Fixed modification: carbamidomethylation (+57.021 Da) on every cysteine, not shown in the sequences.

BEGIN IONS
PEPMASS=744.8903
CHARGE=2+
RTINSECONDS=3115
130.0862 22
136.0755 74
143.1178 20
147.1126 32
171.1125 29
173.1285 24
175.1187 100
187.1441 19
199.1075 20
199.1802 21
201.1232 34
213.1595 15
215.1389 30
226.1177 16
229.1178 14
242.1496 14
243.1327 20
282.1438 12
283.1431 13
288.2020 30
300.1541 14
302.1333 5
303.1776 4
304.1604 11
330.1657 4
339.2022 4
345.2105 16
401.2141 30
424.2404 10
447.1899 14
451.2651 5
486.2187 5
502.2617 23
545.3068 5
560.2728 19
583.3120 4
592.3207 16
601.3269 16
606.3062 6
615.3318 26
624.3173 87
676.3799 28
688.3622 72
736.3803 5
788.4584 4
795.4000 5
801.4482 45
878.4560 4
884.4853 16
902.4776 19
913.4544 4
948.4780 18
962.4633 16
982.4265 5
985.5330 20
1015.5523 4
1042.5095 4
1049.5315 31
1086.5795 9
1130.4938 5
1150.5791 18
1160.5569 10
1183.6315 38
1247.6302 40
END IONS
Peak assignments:
y1	175.1187
y2	304.1604
y3	401.2141
y4	502.2617
y5	601.3269
y6	688.3622
y7	801.4482
y8	948.4780
y9	1049.5315
y10	1150.5791
y11	1247.6302
y11^2	624.3173
b3	242.1496
b4	339.2022
y8-CH4SO	884.4853
y9-CH4SO	985.5330
y10-CH4SO	1086.5795
y11-CH4SO	1183.6315
y11-CH4SO^2	592.3207
p-NH3^2	736.3803
internal PTT-H2O	282.1438
internal PTT	300.1541
internal PTTM[Oxidation]	447.1899
internal PTTM[Oxidation]I	560.2728
Peptide call: AGIPTTM[Oxidation]ISVTPER
Conf.: near certain
Precursor error: +0.4 ppm
Explained intensity: 51%
Neutral mass: 1487.766 Da

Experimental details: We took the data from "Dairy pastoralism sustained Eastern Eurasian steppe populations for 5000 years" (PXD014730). Ancient dental calculus from individuals at archaeological sites in the Eastern Eurasian steppe was analysed by shotgun proteomics to detect dietary milk proteins. The aim was to date the onset of ruminant and horse dairying across about 5000 years. Recorded for this sample: organism: Homo sapiens (ancient); material: dental calculus; extract: demineralized, SP3 protein extraction. The digestion used trypsin. Instrument of acquisition: Q Exactive.